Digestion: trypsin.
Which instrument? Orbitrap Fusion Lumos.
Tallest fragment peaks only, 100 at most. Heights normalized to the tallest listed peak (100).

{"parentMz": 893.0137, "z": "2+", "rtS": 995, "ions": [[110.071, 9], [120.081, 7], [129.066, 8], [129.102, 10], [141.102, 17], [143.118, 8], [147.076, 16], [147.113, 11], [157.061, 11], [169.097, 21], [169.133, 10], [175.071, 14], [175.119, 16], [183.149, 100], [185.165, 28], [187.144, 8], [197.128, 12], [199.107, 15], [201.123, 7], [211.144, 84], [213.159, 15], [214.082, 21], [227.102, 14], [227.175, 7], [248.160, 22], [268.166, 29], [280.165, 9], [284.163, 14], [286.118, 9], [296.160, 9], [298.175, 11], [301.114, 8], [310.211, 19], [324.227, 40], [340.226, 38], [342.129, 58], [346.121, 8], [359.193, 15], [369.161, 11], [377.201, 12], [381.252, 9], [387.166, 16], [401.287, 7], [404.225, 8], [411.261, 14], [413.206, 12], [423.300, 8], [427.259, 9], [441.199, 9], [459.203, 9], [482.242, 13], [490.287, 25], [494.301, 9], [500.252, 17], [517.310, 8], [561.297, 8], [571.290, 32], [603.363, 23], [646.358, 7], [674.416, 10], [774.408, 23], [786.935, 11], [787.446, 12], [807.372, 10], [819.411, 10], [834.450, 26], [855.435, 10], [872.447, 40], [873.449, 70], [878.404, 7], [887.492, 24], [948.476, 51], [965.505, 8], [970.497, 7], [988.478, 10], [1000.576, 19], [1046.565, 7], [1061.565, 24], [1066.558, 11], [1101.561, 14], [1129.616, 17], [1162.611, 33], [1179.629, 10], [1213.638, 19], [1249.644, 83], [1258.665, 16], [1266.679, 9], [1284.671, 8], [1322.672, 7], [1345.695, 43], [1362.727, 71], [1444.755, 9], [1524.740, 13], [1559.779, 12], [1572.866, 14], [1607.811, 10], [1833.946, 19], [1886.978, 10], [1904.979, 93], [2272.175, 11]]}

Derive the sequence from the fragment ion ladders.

With a charge of 2+, the precursor at m/z 893.0137 amounts to 1784.013 Da as a neutral molecule.

The y series is read from the C-terminus and starts from water plus a proton (19.018):
y1 147.113: +128.095 = K
y2 248.160: +101.047 = T
y3 377.201: +129.041 = E
y4 490.287: +113.086 = L/I
y? 948.476: +458.189 = an unresolved gap
y? 1061.565: +113.089 = L/I
y? 1162.611: +101.046 = T
y? 1249.644: +87.033 = S
y? 1362.727: +113.083 = L/I
y? 1572.866: +210.139 = maybe L/I + P; order not shown
Gap between the last y ion and the whole peptide (MH+): 212.15 = maybe L/I + V; order not shown

b series from the N-terminal end, starting value H+ (1.007):
b2 213.159: +212.152 = maybe L/I + V; order not shown
b3 310.211: +97.052 = P
b4 423.300: +113.089 = L/I

These steps get as far as {212.152}PLLSTL{458.189}LETK, leaving the gaps open. Each L may be isoleucine.

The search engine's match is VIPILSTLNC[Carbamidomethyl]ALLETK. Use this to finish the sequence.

The gap of 212.152 is VI, calculated 212.152.
The gap of 458.189 is NC[Carbamidomethyl]AL, calculated 458.195.
The peptide's calculated mass is 1784.012 Da.

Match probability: 99%
Ion assignments: y(11) = 1249.644, y(12) = 1362.727, y(8) = 948.476, y(12)-NH3 = 1345.695, internal-IPI = 324.227, y(10) = 1162.611, a(2) = 185.165, y(4) = 490.287, y(9) = 1061.565, y(2) = 248.160, b(3) = 310.211, b(2) = 213.159, y(3)-H2O = 359.193, internal-PILS = 411.261, y(14) = 1572.866, y(3) = 377.201, y(14)^2 = 786.935, y(1) = 147.113, y(1)-H2O = 129.102, internal-LNC[Carbamidomethyl]A = 459.203, b(4) = 423.300